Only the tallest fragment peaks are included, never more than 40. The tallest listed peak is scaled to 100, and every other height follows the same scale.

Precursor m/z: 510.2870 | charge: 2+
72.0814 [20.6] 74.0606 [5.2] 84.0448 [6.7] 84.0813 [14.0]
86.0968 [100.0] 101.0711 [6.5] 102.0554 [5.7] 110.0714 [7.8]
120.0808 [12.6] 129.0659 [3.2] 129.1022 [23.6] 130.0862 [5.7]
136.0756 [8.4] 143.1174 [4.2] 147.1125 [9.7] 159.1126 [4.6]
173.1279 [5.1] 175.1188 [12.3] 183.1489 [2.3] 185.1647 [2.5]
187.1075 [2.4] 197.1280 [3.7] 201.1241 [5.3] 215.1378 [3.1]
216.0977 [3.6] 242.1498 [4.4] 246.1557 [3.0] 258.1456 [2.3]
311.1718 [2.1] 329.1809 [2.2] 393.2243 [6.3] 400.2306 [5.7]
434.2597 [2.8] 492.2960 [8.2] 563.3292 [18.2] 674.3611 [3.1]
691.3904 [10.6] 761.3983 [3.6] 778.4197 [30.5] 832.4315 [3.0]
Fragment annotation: 175.12 y1 +R, 246.16 y2 +A, 393.22 y3 +F, 492.30 y4 +V, 563.33 y5 +A, 691.39 y6 +Q, 778.42 y7 +S, 129.07 b2 +AG, 242.15 b3 +I, 329.18 b4 +S, 674.36 y6-NH3, 761.40 y7-NH3, 311.17 b4-H2O, 101.07 a2, 173.13 IS-CO internal, 201.12 IS internal, 216.10 SQ internal, 258.15 GIS internal, 72.08 imm V, 84.04 imm Q-NH3, 86.10 imm L/I, 120.08 imm F
First choice: AGISQAVFAR
Assignment confidence: 0.99
PTMs: none
Share of listed intensity explained: 70%
Bonds covered: 8 of 9
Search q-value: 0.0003
Protein: DNA-binding protein SATB1 (SATB1, Q01826)
Location: 386-395
Order taken from the database: A1-G2

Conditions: organism=Homo sapiens. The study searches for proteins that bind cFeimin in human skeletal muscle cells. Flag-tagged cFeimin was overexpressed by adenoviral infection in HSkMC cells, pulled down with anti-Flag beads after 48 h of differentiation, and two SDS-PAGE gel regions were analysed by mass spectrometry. Experimental condition: strain: HSkMC; material: skeletal muscle cells; genotype: overexpression of Flag-tagged cFeimin; treatment: adenoviral infection; bait Flag-cFeimin; time: 48 h differentiation; extract: anti-Flag (DYKDDDK) agarose pull-down; fraction: gel region 75-150 kDa. Cleavage enzyme: trypsin. MS2 spectra: HCD, acquired on Orbitrap Fusion.